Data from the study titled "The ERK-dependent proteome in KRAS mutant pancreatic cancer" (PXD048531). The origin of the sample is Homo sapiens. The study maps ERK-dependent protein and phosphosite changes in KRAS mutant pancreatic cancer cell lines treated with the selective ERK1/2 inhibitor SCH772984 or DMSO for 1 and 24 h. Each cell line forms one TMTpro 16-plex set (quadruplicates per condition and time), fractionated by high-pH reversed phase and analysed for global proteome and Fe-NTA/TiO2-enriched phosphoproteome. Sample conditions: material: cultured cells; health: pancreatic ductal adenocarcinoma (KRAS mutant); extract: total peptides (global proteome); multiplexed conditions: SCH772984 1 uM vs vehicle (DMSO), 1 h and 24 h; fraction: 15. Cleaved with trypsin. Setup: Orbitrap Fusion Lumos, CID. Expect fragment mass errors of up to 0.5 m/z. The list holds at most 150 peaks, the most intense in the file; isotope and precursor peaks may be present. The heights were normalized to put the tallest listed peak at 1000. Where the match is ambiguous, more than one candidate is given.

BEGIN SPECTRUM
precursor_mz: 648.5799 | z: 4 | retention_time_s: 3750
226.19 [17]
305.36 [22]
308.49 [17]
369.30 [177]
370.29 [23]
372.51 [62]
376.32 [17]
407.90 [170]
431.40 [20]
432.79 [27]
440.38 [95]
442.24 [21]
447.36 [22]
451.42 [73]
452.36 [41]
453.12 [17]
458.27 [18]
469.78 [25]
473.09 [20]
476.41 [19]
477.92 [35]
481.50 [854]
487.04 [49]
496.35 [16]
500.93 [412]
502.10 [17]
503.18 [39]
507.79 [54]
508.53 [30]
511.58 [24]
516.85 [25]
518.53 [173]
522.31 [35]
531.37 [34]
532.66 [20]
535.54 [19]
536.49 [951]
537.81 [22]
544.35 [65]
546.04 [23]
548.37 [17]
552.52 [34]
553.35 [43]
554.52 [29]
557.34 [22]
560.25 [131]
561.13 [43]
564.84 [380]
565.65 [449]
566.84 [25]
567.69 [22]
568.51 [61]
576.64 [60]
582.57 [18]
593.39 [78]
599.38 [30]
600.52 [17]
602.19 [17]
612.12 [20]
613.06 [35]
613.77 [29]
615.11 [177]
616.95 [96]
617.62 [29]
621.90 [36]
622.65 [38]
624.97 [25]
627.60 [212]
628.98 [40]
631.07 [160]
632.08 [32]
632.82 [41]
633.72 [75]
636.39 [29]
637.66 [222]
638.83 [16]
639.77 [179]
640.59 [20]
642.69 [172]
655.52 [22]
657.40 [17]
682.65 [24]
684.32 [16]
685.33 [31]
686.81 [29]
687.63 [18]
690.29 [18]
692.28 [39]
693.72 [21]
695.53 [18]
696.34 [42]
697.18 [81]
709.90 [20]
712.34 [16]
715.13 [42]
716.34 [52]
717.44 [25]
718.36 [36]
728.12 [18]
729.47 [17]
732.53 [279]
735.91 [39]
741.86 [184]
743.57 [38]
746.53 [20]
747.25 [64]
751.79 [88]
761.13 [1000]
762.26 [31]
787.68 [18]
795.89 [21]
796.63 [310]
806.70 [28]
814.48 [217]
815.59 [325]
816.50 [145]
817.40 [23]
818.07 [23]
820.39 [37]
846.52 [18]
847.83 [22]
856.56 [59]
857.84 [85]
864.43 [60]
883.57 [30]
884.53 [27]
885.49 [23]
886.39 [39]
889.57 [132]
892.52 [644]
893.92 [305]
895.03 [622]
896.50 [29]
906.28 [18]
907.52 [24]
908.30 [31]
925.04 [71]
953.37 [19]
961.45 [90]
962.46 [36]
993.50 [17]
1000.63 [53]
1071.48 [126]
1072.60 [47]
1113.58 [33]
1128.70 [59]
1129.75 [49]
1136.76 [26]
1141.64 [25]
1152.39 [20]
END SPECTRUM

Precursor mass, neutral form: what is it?
2590.290 Da. Working: subtract the proton mass 1.00728 from the m/z, then multiply by 4.

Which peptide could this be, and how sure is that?
(+304.21)-AAAPQAWAGPM(+15.99)EEPPQAQAPPR - confident

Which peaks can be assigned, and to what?
y3 (369.30); y3 isotope (370.29); b6 2+ (407.90); y4 (440.38); b2 (447.36); y9 2+ (481.50); b7 2+ (500.93); b3 (518.53); b8 2+ (536.49); b9 2+ (564.84); y5 (568.51); y13 2+ (732.53); b5 (743.57); y14 2+ (761.13); y15 2+ (796.63); b6 (814.48); y16 2+ (889.57); y9 (961.45); y9 isotope (962.46); b7 (1000.63); b8 (1071.48); b9 (1128.70); b9 isotope (1129.75)

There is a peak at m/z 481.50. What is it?
At m/z 481.50 the ion is y9 2+, which denotes the last 9 residues (PPQAQAPPR), charge 2+.

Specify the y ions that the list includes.
y3, y4, y5, y9, y13, y14, y15 and y16.

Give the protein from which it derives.
Drebrin (DBN1, Q16643), residues 391 to 412.